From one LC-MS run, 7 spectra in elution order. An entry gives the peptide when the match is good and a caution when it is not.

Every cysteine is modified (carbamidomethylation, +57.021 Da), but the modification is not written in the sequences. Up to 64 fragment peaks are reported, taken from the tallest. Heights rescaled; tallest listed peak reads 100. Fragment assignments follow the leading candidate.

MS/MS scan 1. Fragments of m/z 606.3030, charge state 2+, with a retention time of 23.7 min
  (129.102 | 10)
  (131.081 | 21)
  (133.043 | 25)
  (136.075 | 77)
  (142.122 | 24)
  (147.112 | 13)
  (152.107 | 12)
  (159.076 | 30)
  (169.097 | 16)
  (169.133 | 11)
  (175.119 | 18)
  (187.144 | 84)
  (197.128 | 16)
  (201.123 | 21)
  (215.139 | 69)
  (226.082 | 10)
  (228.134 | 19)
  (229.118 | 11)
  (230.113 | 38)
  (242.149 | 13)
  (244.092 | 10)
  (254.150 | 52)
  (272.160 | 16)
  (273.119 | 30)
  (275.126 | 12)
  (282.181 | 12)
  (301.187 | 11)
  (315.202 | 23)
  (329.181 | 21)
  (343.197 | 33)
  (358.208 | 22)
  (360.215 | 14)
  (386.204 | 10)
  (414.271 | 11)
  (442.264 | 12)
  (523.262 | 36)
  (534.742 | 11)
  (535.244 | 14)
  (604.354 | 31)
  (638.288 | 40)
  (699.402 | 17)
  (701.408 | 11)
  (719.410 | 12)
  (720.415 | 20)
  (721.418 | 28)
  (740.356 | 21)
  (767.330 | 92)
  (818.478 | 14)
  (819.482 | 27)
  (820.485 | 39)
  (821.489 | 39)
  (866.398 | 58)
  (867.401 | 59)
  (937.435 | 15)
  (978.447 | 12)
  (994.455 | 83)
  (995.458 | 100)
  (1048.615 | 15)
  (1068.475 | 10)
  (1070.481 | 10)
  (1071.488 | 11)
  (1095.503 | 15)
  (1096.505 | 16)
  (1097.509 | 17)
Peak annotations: [(175.119, "y1"), (523.262, "y5"), (638.288, "y6"), (767.330, "y7"), (866.398, "y8"), (937.435, "y9"), (994.455, "y10"), (1095.503, "y11"), (215.139, "b2"), (272.160, "b3"), (343.197, "b4"), (442.264, "b5"), (197.128, "b2-H2O"), (254.150, "b3-H2O"), (187.144, "a2"), (315.202, "a4"), (414.271, "a5"), (228.134, "internal GAV"), (230.113, "internal TGA"), (329.181, "internal TGAV"), (867.401, "y8 isotope"), (995.458, "y10 isotope"), (1096.505, "y11 isotope"), (1097.509, "y11 2nd isotope")]
Candidate: LTGAVEDSGGFR via the M+3 peak
Estimated probability: 0.99
Other candidates: none found

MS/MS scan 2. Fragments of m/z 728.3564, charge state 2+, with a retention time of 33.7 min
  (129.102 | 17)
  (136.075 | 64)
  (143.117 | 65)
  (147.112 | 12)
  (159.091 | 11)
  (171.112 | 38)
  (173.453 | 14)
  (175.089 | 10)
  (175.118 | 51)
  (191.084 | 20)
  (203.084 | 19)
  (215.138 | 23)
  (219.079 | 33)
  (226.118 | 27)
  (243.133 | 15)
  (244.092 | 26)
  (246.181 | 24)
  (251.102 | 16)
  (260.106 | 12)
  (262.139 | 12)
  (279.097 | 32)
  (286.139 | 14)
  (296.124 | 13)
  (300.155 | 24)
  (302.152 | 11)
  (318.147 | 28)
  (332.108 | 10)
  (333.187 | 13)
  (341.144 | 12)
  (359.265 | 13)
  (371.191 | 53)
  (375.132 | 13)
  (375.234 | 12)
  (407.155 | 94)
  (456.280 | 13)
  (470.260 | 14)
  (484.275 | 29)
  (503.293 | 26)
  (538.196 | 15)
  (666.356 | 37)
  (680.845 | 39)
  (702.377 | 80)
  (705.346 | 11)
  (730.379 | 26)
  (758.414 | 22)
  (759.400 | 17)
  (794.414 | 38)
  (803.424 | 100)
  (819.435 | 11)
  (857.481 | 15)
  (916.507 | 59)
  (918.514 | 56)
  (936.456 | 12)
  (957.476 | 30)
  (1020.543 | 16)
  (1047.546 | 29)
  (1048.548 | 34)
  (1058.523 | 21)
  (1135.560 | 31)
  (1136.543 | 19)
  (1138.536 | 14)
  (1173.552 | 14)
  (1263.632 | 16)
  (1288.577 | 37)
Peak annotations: [(175.118, "y1"), (375.234, "y3"), (702.377, "y6"), (803.424, "y7"), (916.507, "y8"), (1047.546, "y9"), (279.097, "b2"), (407.155, "b3"), (538.196, "b4"), (251.102, "a2"), (300.155, "internal TPT"), (375.132, "internal DQM"), (136.075, "immonium Y"), (1048.548, "y9 isotope")]
Candidate: YDQMLTPTETVR via the M+2 peak
Estimated probability: 0.99
Other candidates: none found

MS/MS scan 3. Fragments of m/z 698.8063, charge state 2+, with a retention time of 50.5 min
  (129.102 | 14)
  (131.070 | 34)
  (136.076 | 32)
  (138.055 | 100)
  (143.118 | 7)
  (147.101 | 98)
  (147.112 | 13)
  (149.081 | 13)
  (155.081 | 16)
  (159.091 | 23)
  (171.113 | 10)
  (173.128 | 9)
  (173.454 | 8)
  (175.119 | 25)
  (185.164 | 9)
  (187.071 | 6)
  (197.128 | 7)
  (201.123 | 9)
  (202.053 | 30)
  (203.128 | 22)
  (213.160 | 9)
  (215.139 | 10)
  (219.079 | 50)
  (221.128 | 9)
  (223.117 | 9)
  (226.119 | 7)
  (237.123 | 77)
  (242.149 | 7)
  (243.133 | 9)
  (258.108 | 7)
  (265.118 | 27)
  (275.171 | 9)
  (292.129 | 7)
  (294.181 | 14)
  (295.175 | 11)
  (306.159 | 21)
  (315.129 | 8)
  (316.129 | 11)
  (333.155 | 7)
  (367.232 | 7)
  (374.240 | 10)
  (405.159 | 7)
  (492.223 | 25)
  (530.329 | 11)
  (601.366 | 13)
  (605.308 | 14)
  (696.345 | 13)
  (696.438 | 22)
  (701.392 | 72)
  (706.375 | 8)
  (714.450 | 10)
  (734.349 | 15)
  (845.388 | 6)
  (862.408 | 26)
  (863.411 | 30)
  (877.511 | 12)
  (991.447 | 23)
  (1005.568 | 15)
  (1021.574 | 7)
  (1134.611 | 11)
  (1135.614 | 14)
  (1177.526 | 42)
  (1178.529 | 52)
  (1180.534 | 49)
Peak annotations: [(175.119, "y1"), (306.159, "y2"), (492.223, "y4"), (605.308, "y5"), (734.349, "y6"), (862.408, "y7"), (991.447, "y8"), (1177.526, "y9"), (219.079, "b2"), (405.159, "b3"), (845.388, "y7-NH3"), (155.081, "b2-CH4SO"), (159.091, "immonium W"), (863.411, "y7 isotope"), (1178.529, "y9 isotope")]
Candidate: AM(ox)WEQELGEMR via the M+1 peak
Estimated probability: 0.99
Other candidates: none found

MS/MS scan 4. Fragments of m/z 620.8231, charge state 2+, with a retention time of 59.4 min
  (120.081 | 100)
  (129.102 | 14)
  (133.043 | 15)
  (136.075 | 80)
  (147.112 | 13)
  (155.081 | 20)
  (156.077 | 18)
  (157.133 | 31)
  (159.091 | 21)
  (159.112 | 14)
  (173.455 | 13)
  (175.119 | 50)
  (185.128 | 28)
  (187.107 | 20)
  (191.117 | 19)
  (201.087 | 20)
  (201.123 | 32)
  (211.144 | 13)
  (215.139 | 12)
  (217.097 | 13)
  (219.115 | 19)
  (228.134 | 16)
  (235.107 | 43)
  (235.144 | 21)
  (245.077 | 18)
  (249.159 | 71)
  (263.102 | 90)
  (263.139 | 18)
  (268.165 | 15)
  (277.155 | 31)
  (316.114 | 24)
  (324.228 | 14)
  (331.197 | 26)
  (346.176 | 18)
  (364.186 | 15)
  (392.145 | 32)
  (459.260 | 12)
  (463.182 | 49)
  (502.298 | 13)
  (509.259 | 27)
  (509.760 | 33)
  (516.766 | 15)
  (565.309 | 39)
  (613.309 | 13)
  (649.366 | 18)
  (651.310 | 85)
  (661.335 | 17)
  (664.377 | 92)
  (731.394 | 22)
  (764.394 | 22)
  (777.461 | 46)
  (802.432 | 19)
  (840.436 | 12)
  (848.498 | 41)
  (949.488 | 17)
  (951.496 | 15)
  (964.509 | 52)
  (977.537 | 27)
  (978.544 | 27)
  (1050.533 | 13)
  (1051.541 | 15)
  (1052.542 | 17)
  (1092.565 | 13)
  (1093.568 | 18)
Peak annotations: [(175.119, "y1"), (565.309, "y4"), (664.377, "y5"), (777.461, "y6"), (848.498, "y7"), (977.537, "y8"), (1092.565, "y9"), (263.102, "b2"), (392.145, "b3"), (463.182, "b4"), (235.107, "a2"), (316.114, "internal DEA"), (120.081, "immonium F"), (136.075, "immonium Y"), (978.544, "y8 isotope"), (1093.568, "y9 isotope")]
Candidate: FDEAIVNYIR via the M+1 peak
Estimated probability: 0.98
Other candidates: none found

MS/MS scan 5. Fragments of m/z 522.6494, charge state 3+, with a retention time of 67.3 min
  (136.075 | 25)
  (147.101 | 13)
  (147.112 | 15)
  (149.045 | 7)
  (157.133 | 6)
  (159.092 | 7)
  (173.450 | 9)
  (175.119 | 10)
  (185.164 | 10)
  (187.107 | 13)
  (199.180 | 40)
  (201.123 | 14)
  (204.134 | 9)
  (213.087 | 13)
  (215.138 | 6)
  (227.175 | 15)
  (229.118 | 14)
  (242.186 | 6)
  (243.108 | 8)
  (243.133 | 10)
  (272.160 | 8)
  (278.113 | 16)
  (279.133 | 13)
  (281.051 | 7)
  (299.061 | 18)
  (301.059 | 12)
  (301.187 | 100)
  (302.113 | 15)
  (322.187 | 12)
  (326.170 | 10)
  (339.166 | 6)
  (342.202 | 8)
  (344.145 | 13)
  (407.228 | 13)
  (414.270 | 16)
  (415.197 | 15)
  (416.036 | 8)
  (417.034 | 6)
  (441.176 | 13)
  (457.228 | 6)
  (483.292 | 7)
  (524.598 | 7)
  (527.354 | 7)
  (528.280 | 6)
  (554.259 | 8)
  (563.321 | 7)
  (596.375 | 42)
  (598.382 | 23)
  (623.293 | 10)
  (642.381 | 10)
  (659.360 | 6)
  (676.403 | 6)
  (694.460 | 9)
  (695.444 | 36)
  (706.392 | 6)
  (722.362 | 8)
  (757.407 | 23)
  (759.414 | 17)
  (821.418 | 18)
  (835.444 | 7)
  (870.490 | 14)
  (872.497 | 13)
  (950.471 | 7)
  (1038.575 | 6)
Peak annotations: [(147.112, "y1"), (204.134, "y2"), (301.187, "y3"), (414.270, "y4"), (527.354, "y5"), (642.381, "y6"), (757.407, "y7"), (870.490, "y8"), (483.292, "b5"), (596.375, "b6"), (695.444, "b7"), (1038.575, "b10"), (187.107, "y2-NH3"), (272.160, "internal GTL"), (342.202, "internal DLL"), (344.145, "internal LDD"), (457.228, "internal LDDL")]
Candidate: KPVGTLVLDDLLPGK via the M+1 peak
Estimated probability: 0.99
Other candidates: none found

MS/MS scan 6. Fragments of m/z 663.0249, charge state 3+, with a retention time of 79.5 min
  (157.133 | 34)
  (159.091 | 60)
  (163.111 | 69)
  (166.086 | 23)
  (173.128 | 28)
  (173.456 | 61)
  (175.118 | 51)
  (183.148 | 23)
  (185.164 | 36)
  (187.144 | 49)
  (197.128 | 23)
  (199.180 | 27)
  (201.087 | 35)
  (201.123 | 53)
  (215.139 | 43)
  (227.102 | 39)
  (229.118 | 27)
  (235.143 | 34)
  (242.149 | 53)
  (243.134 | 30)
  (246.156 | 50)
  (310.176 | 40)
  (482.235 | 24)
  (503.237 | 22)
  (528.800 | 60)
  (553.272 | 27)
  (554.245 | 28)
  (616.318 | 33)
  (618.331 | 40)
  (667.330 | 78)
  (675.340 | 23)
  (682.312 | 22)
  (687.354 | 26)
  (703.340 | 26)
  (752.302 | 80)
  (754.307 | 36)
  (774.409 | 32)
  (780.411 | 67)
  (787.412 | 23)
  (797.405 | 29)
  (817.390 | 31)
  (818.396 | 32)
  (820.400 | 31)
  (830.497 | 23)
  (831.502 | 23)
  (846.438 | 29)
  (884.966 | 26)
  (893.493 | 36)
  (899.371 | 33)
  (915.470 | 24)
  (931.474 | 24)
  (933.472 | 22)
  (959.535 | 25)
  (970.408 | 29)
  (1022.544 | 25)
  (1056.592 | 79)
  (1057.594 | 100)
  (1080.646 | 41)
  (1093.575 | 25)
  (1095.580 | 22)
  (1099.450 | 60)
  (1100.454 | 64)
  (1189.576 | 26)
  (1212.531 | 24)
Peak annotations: [(830.497, "y7"), (959.535, "y8"), (1056.592, "y9"), (528.800, "y9²⁺"), (817.390, "b7"), (235.143, "a2"), (159.091, "immonium W"), (818.396, "b7 isotope"), (831.502, "y7 isotope"), (1057.594, "y9 isotope")]
Candidate: VYGPDVWLPEETLQVLK via the M+1 peak
Estimated probability: 0.75
Other candidates: none found

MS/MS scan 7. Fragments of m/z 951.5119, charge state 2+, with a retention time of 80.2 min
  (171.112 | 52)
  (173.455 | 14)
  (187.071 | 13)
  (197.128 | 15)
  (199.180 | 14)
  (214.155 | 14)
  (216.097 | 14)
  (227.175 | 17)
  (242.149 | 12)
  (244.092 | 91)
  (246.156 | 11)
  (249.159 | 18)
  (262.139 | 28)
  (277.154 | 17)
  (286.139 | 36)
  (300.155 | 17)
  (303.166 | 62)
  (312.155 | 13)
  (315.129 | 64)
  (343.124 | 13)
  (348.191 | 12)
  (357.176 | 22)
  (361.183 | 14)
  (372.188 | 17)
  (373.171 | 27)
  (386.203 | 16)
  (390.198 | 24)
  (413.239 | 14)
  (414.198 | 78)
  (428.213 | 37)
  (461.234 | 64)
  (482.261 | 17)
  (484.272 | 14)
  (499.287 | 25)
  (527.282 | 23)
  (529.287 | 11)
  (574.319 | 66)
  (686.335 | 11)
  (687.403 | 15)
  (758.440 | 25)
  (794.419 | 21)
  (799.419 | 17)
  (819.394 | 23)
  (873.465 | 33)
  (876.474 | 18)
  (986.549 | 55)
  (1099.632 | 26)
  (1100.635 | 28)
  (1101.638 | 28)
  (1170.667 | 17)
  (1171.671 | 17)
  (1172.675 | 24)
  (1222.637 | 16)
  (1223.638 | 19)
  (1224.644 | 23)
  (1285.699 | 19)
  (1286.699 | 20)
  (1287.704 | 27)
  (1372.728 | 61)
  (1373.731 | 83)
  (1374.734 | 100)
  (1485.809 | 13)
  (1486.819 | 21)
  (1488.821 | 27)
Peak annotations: [(262.139, "y2"), (390.198, "y3"), (461.234, "y4"), (574.319, "y5"), (687.403, "y6"), (758.440, "y7"), (873.465, "y8"), (986.549, "y9"), (1099.632, "y10"), (1170.667, "y11"), (1285.699, "y12"), (1372.728, "y13"), (1485.809, "y14"), (171.112, "b2"), (286.139, "b3"), (414.198, "b4"), (527.282, "b5"), (372.188, "y3-H2O"), (373.171, "y3-NH3"), (386.203, "a4"), (499.287, "a5"), (300.155, "internal DAI"), (315.129, "internal ADQ"), (357.176, "internal DQI"), (413.239, "internal DAIL"), (428.213, "internal ADQI"), (1100.635, "y10 isotope"), (1101.638, "y10 2nd isotope"), (1171.671, "y11 isotope"), (1172.675, "y11 2nd isotope"), (1286.699, "y12 isotope"), (1287.704, "y12 2nd isotope"), (1373.731, "y13 isotope"), (1374.734, "y13 2nd isotope"), (1486.819, "y14 isotope")]
Candidate: VADQISDAILDAILAQDK via the M+3 peak
Estimated probability: 0.99
Other candidates: none found

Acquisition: The proteins underwent trypsin digestion. The fragmentation method was HCD, and the measurements were made on Orbitrap Fusion.